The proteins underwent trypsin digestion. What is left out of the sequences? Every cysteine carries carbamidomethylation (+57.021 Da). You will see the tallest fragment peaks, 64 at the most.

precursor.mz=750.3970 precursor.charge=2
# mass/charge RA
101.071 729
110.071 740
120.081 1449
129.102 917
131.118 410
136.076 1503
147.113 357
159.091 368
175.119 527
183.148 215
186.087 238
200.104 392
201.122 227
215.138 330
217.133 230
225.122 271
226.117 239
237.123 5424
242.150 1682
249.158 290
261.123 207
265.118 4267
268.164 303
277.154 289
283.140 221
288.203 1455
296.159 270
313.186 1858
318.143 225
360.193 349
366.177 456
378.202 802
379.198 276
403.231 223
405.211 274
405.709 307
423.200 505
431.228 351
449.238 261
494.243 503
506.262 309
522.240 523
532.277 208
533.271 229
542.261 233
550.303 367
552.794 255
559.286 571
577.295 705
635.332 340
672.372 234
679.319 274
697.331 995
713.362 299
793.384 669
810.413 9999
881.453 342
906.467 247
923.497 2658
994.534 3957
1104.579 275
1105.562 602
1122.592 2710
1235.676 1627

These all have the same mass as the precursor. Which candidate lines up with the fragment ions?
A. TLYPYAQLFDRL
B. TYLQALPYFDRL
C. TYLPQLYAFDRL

B, which is TYLQALPYFDRL. Matched b and y ions by option: 6 for A, 14 for B and 8 for C.

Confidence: 0.99
Interpreted peaks: y6 at 810.413; a2 at 237.123; b2 at 265.118; y8 at 994.534; y9 at 1122.592; y7 at 923.497; int LQA at 313.186; int LQ at 242.150; y10 at 1235.676; Imm-Y at 136.076; y2 at 288.203; Imm-F at 120.081; b3 at 378.202; Imm-Q at 101.071; b5 at 577.295; y6-NH3 at 793.384; y9-NH3 at 1105.562; b5-H2O at 559.286; int QA at 200.104; y4 at 550.303; b3-H2O at 360.193; b4 at 506.262; y6^2 at 405.709; y5 at 713.362; int YL-CO at 249.158; int YL at 277.154; y9-H2O at 1104.579; int YLQ at 405.211; int PYFDR at 679.319; y9-H2O^2 at 552.794; y7-NH3 at 906.467; b6-H2O at 672.372; y4-NH3 at 533.271; y3 at 403.231; int PY at 261.123